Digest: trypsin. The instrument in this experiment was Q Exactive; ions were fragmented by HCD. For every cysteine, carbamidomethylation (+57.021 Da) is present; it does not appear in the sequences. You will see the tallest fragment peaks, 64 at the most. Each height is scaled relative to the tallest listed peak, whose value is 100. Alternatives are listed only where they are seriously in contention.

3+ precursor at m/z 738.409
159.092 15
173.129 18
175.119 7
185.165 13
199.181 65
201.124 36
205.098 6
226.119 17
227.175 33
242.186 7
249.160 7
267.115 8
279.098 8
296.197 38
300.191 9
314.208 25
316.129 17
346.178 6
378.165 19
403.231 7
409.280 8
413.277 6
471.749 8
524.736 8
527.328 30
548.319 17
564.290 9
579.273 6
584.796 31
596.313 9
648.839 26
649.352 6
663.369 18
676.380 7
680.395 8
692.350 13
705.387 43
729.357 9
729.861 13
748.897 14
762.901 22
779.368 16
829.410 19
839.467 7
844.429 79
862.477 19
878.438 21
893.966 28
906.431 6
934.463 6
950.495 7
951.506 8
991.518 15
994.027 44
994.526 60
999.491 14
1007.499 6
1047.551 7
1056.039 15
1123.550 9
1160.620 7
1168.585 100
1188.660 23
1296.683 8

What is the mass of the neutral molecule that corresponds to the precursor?
The neutral mass is 2212.205 Da, from (m/z − 1.00728) × 3.

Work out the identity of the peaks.
- 1168.585: y9
- 844.429: y13^2
- 199.181: a2
- 994.526: y16^2 13C
- 994.027: y16^2
- 705.387: y11^2
- 296.197: b3-H2O
- 201.124: int. LS
- 227.175: b2
- 584.796: y9^2
- 893.966: y14^2
- 648.839: y10^2
- 314.208: b3
- 762.901: y12^2
- 378.165: int. VYD
- 829.410: y6
- 173.129: int. LS-CO
- 692.350: y5
- 300.191: int. SLV
- 564.290: y4
- 471.749: y7^2
- 1296.683: y10
- 279.098: int. YD
- 409.280: b4-H2O
- 242.186: int. IK
- 413.277: int. LSLV

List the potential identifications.
LLSLVYDIKPELHQNFRQ, 99%

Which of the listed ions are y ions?
y4, y5, y6, y7, y9, y10, y11, y12, y13, y14 and y16.

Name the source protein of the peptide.
V-type proton ATPase subunit G (NEMVEDRAFT_v1g191954, A7SP62), residues 99 to 116.